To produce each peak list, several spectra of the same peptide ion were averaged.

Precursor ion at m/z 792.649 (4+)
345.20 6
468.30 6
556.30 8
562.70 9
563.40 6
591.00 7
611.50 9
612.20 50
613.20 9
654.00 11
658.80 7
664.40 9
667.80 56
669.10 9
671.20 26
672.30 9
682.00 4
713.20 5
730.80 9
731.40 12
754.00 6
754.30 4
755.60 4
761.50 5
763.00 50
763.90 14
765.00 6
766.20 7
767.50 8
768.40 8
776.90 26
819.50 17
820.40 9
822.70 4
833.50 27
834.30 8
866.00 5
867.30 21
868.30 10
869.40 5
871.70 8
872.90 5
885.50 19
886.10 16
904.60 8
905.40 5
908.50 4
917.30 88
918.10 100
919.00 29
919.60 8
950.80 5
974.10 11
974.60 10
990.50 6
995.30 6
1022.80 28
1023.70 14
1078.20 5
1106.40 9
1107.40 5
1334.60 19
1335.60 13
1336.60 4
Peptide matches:
1) TFAHVDPVKEPIPVIPTC(cam)HYM(ox)M(ox)GGIPTK (firm, 99%)
Chemical formula: C143H223N35O40S3
Calculated monoisotopic mass: 3166.5654 Da
Intensity explained: 50%
Residues the ladder does not order: T1-H4, P13-V14, P16-I25, P26-K28
Fragment assignments:
- 345.20: y(3)+
- 556.30: b(5)+
- 562.70: b(10)++
- 611.50: b(11)++
- 612.20: y(16)+++
- 667.80: b(12)++
- 671.20: b(6)+
- 672.30: b(6)+ isotope
- 763.00: y(13)++
- 768.40: b(7)+
- 819.50: y(14)++
- 822.70: b(15)++
- 867.30: b(8)+
- 868.30: b(8)+ isotope
- 904.60: y(24)+++
- 908.50: y(16)-H2O++
- 917.30: y(16)++
- 974.10: y(17)++ or y(26)+++
- 995.30: b(9)+
- 1022.80: y(18)++ or y(27)+++
- 1106.40: b(10)-H2O+
- 1334.60: b(12)+
- 1335.60: b(12)+ isotope

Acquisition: organism=Escherichia coli. MS/MS fragmentation: CID. The fragment scans are low resolution (about ±0.5 m/z).